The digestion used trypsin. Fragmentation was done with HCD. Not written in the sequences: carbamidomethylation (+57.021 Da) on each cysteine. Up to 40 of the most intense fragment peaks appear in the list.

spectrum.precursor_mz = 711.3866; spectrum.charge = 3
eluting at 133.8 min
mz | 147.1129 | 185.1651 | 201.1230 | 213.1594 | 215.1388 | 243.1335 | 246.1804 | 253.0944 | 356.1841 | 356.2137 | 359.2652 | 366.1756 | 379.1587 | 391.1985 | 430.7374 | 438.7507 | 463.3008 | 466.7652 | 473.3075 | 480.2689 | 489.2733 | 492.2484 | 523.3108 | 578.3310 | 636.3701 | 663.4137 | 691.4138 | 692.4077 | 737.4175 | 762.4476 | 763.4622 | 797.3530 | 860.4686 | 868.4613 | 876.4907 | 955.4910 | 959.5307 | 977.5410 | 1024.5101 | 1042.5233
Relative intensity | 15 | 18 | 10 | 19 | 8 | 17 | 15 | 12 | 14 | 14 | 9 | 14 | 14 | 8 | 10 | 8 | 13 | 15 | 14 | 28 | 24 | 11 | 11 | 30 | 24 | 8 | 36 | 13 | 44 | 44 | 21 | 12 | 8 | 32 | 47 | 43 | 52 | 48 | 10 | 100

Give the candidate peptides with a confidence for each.
VLIHDIANTLSSMTYNLVK
Match probability: 99%
Close rivals: n/a

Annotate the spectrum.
[(147.1129, "y1"), (185.1651, "a2"), (201.1230, "int. LS"), (213.1594, "b2"), (215.1388, "int. TL"), (246.1804, "y2"), (253.0944, "int. HD"), (359.2652, "y3"), (366.1756, "int. IHD"), (379.1587, "int. TYN"), (391.1985, "int. YNL"), (438.7507, "b8++"), (463.3008, "b4"), (473.3075, "y4"), (480.2689, "b9-H2O++"), (489.2733, "b9++"), (492.2484, "int. TYNL"), (578.3310, "b5"), (636.3701, "y5"), (663.4137, "a6"), (691.4138, "b6"), (737.4175, "y6"), (762.4476, "b7"), (868.4613, "y7"), (876.4907, "b8"), (955.4910, "y8"), (959.5307, "b9-H2O"), (977.5410, "b9"), (1024.5101, "y9-H2O"), (1042.5233, "y9")]